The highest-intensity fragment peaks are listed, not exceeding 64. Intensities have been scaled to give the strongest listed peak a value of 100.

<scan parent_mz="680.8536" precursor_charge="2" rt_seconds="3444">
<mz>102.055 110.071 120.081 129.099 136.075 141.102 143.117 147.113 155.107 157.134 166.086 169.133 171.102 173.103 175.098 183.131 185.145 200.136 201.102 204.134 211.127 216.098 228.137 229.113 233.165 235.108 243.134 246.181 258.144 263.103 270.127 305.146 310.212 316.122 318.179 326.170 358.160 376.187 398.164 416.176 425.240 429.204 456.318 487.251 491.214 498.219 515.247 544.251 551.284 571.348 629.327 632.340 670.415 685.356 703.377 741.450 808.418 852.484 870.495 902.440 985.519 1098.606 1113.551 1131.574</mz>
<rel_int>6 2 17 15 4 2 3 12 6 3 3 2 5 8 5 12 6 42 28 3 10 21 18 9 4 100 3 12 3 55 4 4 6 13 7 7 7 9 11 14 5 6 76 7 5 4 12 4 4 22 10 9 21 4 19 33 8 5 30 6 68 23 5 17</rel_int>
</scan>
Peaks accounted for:
147.113: y1
246.181: y2
456.318: y4
571.348: y5
670.415: y6
741.450: y7
870.495: y8
985.519: y9
1098.606: y10
263.103: b2
376.187: b3
491.214: b4
852.484: y8-H2O
235.108: a2
310.212: internal-PIV
326.170: internal-DPI
358.160: internal-LDE
425.240: internal-VDPI
102.055: immonium E
120.081: immonium F
Possible identities:
1. DFLDEAVDPIVK - 99%
Modifications: none
Elemental formula: C62H97N13O21
Error: +0.3 ppm
Matched intensity: 57%
Cleavages seen: 9 of 11
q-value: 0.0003
Observed mass: 1359.693 Da
Order taken from the database: D1-F2, P9-I10

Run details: Enzymatic digestion was performed using trypsin.